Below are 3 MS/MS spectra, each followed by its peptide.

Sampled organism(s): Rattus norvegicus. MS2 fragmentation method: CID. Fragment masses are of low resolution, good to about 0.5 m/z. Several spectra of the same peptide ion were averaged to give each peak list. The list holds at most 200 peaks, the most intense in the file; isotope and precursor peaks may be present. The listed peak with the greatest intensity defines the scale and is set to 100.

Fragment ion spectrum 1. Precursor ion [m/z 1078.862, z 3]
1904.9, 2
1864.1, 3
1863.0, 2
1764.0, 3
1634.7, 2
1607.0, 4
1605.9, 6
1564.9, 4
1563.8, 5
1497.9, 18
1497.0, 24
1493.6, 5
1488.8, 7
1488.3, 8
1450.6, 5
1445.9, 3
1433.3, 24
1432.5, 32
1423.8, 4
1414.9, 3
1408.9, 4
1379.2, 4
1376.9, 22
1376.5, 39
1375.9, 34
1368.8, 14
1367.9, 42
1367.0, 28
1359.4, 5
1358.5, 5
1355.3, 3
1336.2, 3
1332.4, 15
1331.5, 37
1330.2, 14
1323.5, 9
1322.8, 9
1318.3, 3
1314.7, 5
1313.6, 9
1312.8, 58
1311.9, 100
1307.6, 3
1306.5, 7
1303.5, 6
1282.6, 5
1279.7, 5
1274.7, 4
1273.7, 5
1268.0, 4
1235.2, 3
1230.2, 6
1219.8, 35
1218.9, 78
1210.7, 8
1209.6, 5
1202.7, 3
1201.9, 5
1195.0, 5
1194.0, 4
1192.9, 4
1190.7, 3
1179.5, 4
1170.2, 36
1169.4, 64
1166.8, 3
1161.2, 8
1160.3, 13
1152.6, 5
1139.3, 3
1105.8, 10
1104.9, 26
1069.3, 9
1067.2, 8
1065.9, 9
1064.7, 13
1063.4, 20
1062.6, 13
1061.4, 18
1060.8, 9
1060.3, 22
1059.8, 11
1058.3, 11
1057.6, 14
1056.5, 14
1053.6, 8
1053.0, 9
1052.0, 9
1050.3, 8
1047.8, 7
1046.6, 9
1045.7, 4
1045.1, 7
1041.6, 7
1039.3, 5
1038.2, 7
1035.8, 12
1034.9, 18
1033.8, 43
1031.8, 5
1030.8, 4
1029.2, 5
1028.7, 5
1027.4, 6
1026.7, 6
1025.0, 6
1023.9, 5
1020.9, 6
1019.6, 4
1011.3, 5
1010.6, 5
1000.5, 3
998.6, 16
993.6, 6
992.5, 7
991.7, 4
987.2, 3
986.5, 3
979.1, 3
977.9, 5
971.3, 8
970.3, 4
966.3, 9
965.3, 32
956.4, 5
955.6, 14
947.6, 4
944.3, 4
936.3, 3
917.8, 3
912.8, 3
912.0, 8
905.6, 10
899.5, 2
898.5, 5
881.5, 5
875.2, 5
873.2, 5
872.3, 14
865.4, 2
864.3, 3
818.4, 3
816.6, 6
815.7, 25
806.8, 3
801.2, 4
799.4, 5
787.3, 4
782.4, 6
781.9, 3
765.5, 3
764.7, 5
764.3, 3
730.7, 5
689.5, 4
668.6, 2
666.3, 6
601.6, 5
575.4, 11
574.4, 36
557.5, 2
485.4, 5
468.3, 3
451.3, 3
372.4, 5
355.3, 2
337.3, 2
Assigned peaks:
y5 574.4
y7 +ED 818.4
y14++ 815.7
y15++ +I 872.3
y16++ +W 965.3
y17++ +H 1033.8
y18++ +A 1069.3
y19++ +A 1104.9
y21++ +VE 1218.9
y22++ +W 1311.9
y23++ +Q 1375.9
y24++ +L 1432.5
y25++ +E 1497.0
y25+++ 998.6
b6 799.4
b7 +V 898.5
b8 +E 1027.4
b11 +AAH 1306.5
b13 +WI 1605.9
b16 +GLE 1904.9
b22++ 1331.5
y20-H2O++ 1160.3
y20++ or b10 1169.4
y5 13C 575.4
b7 13C 899.5
b11 13C 1307.6
b13 13C 1607.0
Match: NQELQWVEAAHWIGLEENLREDGVWGR, probability 99%
Modifications: none; Cleavages seen: 15 of 26; Order not shown by the fragments: N1-Q2, G14-E16, E17-R20, E21-D22, G23-R27

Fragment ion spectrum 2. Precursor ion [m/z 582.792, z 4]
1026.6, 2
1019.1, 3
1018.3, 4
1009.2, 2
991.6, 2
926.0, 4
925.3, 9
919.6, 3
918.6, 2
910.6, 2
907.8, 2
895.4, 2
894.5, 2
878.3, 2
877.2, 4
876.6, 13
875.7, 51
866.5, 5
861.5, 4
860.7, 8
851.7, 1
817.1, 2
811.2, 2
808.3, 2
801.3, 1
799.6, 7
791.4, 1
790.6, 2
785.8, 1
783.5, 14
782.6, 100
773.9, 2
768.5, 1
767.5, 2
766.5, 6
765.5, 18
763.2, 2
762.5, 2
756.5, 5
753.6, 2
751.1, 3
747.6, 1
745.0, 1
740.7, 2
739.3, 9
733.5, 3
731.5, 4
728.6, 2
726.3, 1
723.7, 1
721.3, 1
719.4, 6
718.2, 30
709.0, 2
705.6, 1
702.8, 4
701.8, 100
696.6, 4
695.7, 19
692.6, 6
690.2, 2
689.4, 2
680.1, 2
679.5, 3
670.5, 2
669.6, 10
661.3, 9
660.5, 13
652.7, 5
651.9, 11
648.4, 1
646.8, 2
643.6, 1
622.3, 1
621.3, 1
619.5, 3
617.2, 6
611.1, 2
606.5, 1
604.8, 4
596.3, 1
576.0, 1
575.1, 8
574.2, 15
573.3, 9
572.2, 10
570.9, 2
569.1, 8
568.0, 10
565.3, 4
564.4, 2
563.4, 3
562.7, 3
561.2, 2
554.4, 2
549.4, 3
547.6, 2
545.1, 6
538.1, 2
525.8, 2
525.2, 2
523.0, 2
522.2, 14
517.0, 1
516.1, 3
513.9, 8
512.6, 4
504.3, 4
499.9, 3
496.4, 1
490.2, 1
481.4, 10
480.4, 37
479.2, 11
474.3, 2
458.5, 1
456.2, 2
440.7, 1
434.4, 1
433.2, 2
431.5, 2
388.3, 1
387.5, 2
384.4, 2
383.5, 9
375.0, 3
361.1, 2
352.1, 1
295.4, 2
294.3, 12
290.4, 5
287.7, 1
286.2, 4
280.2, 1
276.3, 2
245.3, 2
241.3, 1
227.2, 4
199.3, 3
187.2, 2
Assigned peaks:
y2 +FK 294.3
y3 +W 480.4
y5 +WV 765.5
y5++ 383.5
y17+++ 701.8
y18+++ +I 739.3
b2 +LI 227.2
b6 731.5
b12++ 660.5
b13++ +D 718.2
b13+++ 479.2
b14++ +E 782.6
b14+++ 522.2
b15++ +W 875.7
b16++ +V 925.3
a2 199.3
y3 13C 481.4
y5 13C 766.5
Match: LIC[+57.0215]KSEASHPPVDEWVWFK, probability 99%
Modifications: carbamidomethylation on C3; Cleavages seen: 9 of 18; Order not shown by the fragments: C3-E6, A7-V12, F18-K19

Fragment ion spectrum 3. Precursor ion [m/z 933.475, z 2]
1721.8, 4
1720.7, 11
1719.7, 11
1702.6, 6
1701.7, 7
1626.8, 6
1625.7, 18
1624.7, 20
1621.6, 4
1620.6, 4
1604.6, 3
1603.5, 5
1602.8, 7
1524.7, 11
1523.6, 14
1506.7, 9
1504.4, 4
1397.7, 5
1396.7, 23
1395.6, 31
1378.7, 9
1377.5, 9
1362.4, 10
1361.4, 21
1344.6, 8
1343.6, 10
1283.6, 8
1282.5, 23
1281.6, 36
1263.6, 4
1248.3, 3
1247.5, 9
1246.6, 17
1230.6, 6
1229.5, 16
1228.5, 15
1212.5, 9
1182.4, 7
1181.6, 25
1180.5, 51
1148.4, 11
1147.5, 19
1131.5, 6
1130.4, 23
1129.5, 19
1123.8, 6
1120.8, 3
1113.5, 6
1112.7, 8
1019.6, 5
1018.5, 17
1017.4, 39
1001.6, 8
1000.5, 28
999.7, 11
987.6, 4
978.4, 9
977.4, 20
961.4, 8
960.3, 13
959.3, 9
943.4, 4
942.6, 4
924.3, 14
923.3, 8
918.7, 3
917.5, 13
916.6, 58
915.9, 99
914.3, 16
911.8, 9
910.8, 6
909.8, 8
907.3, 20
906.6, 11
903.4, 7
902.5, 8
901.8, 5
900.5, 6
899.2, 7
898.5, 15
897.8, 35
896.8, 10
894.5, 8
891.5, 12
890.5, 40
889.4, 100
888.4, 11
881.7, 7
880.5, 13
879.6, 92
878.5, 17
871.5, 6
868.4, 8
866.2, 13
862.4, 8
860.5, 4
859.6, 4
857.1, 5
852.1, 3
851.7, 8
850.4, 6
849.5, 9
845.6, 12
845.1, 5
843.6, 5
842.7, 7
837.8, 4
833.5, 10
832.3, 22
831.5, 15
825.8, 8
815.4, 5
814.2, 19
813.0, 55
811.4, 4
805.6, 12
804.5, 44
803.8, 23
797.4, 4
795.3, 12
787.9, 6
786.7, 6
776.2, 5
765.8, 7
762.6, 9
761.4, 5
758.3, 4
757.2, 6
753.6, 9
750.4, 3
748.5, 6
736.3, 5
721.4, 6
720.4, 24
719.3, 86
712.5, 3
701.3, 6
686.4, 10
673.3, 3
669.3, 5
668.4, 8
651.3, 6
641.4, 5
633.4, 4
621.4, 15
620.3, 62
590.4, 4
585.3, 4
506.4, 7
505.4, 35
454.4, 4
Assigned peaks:
y5 620.3
y6 +V 719.3
y8 +GI 889.4
y9 +Q 1017.4
y10 +Y 1180.5
y11 +T 1281.6
y12 +N 1395.6
y13 +Q 1523.6
y14 +T 1624.7
y14++ 813.0
b5 585.3
b6 +T 686.4
b8 +YQ 977.4
b10 +GI 1147.5
b11 +V 1246.6
b14 +DC[+57.0215]V 1620.6
b15 +V 1719.7
y6-H2O 701.3
y11-H2O 1263.6
b8-H2O 959.3
b8-NH3 960.3
b10-H2O 1129.5
b10-NH3 1130.4
b11-H2O 1228.5
b11-NH3 1229.5
b12-H2O 1343.6
b15-H2O 1701.7
b7-NH3 or y7 832.3
precursor-H2O++ 924.3
y5 13C 621.4
y6 13C 720.4
y8 13C 890.5
b8-NH3 13C 961.4
b8 13C 978.4
y9 13C 1018.5
b10-NH3 13C 1131.5
b10 13C 1148.4
y10 13C 1181.6
b11-NH3 13C 1230.6
b11 13C 1247.5
y11 13C 1282.5
y12 13C 1396.7
y13 13C 1524.7
b14 13C 1621.6
y14 13C 1625.7
b15-H2O 13C 1702.6
b15 13C 1720.7
Match: LQTQNTYQGIVDC[+57.0215]VVK, probability 99%
Modifications: carbamidomethylation on C13; Cleavages seen: 11 of 15; Order not shown by the fragments: L1-Q2, G9-I10, D12-V14